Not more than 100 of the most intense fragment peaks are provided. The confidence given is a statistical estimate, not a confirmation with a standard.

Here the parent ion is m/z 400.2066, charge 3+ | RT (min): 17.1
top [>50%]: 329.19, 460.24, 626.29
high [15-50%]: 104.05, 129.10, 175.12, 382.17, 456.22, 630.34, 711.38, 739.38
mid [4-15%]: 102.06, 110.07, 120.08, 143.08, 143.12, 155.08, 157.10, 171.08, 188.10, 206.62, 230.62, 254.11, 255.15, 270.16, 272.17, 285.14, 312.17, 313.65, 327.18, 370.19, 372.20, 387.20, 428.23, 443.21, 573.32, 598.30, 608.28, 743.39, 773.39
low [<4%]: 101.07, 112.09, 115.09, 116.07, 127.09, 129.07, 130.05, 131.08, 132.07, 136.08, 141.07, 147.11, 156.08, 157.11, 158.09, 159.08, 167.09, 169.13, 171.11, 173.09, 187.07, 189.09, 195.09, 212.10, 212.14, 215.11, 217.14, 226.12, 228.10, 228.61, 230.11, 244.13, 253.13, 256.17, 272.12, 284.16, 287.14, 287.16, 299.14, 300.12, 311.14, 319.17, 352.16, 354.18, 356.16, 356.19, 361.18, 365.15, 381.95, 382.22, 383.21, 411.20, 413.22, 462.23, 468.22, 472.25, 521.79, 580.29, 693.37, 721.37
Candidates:
1. LGP[Oxidation]GPMGLMGPR: probable
Mods: oxidation on P3
Elemental formula: C51H87N15O14S2
Calculated monoisotopic mass: 1197.5998 Da
Precursor mass error: -1.6 ppm
From protein: Collagen type I alpha 2 chain (COL1A2, A0A8C8XMR9)
Protein positions: 89-100
Specificity: one end was not made by the enzyme
Residues the ladder does not order: L1-G2, G4-M6
Fragment matches: M immonium = 104.05; R-NH3 immonium = 112.09; internal GP-CO = 127.09; internal GP[Oxidation]-CO = 143.08; a2 = 143.12; internal GP = 155.08; y1-H2O = 157.11; y1-NH3 = 158.09; internal GP[Oxidation] = 171.08; b2 = 171.11; y1 = 175.12; internal GP[Oxidation]G = 228.10; y4++ = 230.62; y2-NH3 = 255.15; a3 = 256.17; y2 = 272.17; b3 = 284.16; y5++ = 287.16; y3-NH3 = 312.17; y3 = 329.19; y4-NH3 = 443.21; y4 = 460.24; y5 = 573.32; y6 = 630.34; b8-H2O = 721.37; b8 = 739.38

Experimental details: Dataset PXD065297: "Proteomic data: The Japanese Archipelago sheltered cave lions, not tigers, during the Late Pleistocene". Experimental condition: organism: Panthera tigris; material: bone; setting: modern museum specimen; extract: ammonium bicarbonate extraction, trypsin digestion. Enzymatic digestion was performed using trypsin. Data were collected with HCD fragmentation on Orbitrap Exploris 480.